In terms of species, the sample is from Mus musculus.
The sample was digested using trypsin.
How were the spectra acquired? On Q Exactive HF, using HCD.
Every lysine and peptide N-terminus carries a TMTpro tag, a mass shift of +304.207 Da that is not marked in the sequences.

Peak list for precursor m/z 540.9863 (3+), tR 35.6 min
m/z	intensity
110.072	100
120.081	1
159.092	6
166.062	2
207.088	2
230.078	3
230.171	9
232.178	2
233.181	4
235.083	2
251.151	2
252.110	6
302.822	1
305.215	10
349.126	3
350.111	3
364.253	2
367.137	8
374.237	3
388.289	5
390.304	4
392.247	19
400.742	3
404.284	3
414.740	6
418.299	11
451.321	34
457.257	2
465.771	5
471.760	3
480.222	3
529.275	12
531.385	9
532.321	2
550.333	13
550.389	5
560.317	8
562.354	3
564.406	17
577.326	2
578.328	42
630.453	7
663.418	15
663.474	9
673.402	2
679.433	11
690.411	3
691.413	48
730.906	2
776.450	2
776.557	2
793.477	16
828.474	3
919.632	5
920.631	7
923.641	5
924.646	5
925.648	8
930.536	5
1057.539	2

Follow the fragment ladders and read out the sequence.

Precursor m/z 540.9863, charge 3+, neutral mass 1619.937 Da.

y ions read from the C-terminal end; the starting point is water plus a proton (19.018):
y1 451.321: +432.303 = K(+304.21)
y2 564.406: +113.085 = L/I
y3 679.433: +115.027 = D
y4 793.477: +114.044 = N
y5 930.536: +137.059 = H
Remaining mass between the last y ion and MH+: 690.41 = residues left unassigned

From the N-terminus, the b series, with one proton (1.007) as its origin:
b1 392.247: +391.240 = S with the terminal +304.21
b2 578.328: +186.081 = W
b3 691.413: +113.085 = L/I
b4 828.474: +137.061 = H
b6 1057.539: +229.065 = possibly D + N (order not shown)
What is left from the last b ion to MH+ less water: 545.39 = possibly K(+304.21) + L/I (order not shown)

The match is the peptide SWLHNDLK. Its calculated mass is 1619.928 Da. The steps do not tell L from I, so the letters chosen there are not shown by the ladders.

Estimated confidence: very high
Peaks accounted for: 110.072 [imm. H], 159.092 [imm. W], 230.078 [int. ND], 251.151 [int. LH], 252.110 [int. HN], 305.215 [tag ion], 364.253 [a1], 367.137 [int. HND], 392.247 [b1], 414.740 [b4^2], 451.321 [y1], 457.257 [y5-NH3^2], 465.771 [y5^2], 471.760 [b5^2], 480.222 [int. LHND], 529.275 [b6^2], 550.333 [a2], 560.317 [b2-H2O], 564.406 [y2], 578.328 [b2], 663.418 [a3], 673.402 [b3-H2O], 679.433 [y3], 691.413 [b3], 776.450 [y4-NH3], 793.477 [y4], 828.474 [b4], 930.536 [y5], 1057.539 [b6]